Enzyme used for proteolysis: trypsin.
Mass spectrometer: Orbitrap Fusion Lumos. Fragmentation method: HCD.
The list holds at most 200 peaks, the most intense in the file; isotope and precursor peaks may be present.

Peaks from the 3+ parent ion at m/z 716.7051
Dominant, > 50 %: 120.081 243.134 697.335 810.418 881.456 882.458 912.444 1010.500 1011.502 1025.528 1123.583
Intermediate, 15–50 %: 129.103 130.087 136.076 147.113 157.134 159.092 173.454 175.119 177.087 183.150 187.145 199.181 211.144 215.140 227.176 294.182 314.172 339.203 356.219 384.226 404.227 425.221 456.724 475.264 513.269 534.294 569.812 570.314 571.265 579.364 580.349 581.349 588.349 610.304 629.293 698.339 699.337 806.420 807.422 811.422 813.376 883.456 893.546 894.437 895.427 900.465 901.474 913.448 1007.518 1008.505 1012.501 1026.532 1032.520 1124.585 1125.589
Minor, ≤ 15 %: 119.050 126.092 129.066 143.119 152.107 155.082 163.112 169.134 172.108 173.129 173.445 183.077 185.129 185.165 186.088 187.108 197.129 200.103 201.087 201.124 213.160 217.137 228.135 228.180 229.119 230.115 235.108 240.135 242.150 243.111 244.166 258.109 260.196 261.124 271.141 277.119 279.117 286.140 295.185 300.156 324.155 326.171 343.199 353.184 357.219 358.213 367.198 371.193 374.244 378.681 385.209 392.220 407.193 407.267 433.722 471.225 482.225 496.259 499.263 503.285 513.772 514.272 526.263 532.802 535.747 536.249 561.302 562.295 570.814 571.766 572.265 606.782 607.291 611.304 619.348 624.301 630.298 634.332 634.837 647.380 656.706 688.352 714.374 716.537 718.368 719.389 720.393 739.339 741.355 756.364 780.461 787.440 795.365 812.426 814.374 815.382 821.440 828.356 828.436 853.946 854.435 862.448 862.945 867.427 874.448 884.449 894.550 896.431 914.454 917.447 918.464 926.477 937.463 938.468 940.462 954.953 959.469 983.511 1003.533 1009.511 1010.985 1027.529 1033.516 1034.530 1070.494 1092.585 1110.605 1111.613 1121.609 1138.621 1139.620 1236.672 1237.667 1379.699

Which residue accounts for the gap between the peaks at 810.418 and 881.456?
The step is 71.038; alanine (A) has residue mass 71.037 and matches it.

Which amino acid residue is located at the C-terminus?
Lysine, K.

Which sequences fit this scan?
QAAIEQDGVILEALSNAMFK
Confidence: 0.99

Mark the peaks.
147.113	y(1)+ +K
294.182	y(2)+ +F
425.221	y(3)+ +M
496.259	y(4)+ +A
610.304	y(5)+ +N
697.335	y(6)+ +S
810.418	y(7)+ +L
881.456	y(8)+ +A
1010.500	y(9)+ +E
1123.583	y(10)+ +L
562.295	y(10)++
1236.672	y(11)+ +I
200.103	b(2)+ +QA
271.141	b(3)+ +A
384.226	b(4)+ +I
513.269	b(5)+ +E
813.376	b(8)+ +QDG
912.444	b(9)+ +V
1025.528	b(10)+ +I
1138.621	b(11)+ +L
129.103	y(1)-H2O+
130.087	y(1)-NH3+
183.077	b(2)-NH3+
367.198	b(4)-NH3+
624.301	b(6)-NH3+
795.365	b(8)-H2O+
894.437	b(9)-H2O+
1007.518	b(10)-H2O+
1008.505	b(10)-NH3+
172.108	a(2)+
884.449	a(9)+
157.134	internal AI-CO
173.129	internal LS-CO
185.129	internal AI
185.165	internal VI-CO
186.088	internal NA
199.181	internal IL-CO
201.087	internal EA
201.124	internal LS
213.160	internal VI
215.140	internal IE-CO
227.176	internal IL
230.115	internal EQ-CO
243.134	internal IE
258.109	internal EQ
279.117	internal MF
314.172	internal AIE
353.184	internal IEQ-H2O
356.219	internal ILE
371.193	internal IEQ
385.209	internal AAIE
120.081	imm F
228.180	internal IL M+1
295.185	y(2)+ M+1
357.219	internal ILE M+1
514.272	b(5)+ M+1
611.304	y(5)+ M+1
698.339	y(6)+ M+1
699.337	y(6)+ M+2
811.422	y(7)+ M+1
812.426	y(7)+ M+2
814.374	b(8)+ M+1
815.382	b(8)+ M+2
882.458	y(8)+ M+1
883.456	y(8)+ M+2
913.448	b(9)+ M+1
914.454	b(9)+ M+2
1009.511	b(10)-NH3+ M+1
1011.502	y(9)+ M+1
1012.501	y(9)+ M+2
1026.532	b(10)+ M+1
1027.529	b(10)+ M+2
1124.585	y(10)+ M+1
1125.589	y(10)+ M+2
1139.620	b(11)+ M+1
1237.667	y(11)+ M+1

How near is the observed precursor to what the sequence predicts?
The theoretical m/z is 716.7050, which gives an error of +0.1 ppm.

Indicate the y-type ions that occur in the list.
y1, y2, y3, y4, y5, y6, y7, y8, y9, y10 and y11.